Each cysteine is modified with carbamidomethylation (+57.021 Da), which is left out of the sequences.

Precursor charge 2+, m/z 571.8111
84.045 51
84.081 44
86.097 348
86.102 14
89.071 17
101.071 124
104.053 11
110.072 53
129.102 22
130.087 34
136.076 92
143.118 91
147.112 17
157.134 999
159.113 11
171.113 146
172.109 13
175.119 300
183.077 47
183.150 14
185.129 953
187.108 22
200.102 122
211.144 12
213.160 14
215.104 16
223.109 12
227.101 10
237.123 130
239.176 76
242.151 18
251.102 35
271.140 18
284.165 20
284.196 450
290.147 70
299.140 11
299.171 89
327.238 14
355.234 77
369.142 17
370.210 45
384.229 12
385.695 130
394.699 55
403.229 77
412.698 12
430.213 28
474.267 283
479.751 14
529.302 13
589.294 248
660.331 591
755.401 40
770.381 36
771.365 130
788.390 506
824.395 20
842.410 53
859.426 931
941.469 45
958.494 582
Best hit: AIVAQADALDR
Estimated confidence: 0.99
Mods: none
Elemental formula: C48H83N15O17
Calculated mass: 1141.6091 Da
Share of listed intensity explained: 89%
Bond coverage: 9 of 10
Peak annotations:
| m/z | ion |
|---|---|
| 84.05 | immonium Q-NH3 |
| 86.10 | immonium L/I |
| 101.07 | immonium Q |
| 143.12 | internal VA-CO |
| 157.13 | a2 |
| 171.11 | internal VA |
| 172.11 | internal AQ-CO |
| 175.12 | y1 |
| 185.13 | b2 |
| 200.10 | internal AQ |
| 213.16 | internal IV |
| 271.14 | internal AQA |
| 284.20 | b3 |
| 290.15 | y2 |
| 299.17 | internal VAQ |
| 327.24 | a4 |
| 355.23 | b4 |
| 370.21 | internal VAQA |
| 385.70 | y7-H2O^2 |
| 394.70 | y7^2 |
| 403.23 | y3 |
| 430.21 | y8^2 |
| 474.27 | y4 |
| 479.75 | y9^2 |
| 589.29 | y5 |
| 660.33 | y6 |
| 770.38 | y7-H2O |
| 771.37 | y7-NH3 |
| 788.39 | y7 |
| 859.43 | y8 |
| 941.47 | y9-NH3 |
| 958.49 | y9 |

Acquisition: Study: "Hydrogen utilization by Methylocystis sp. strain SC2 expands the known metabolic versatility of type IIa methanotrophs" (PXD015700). The analysed material came from Methylocystis hydrogenophila. Proteolysis was carried out with trypsin. These spectra were measured on Q Exactive.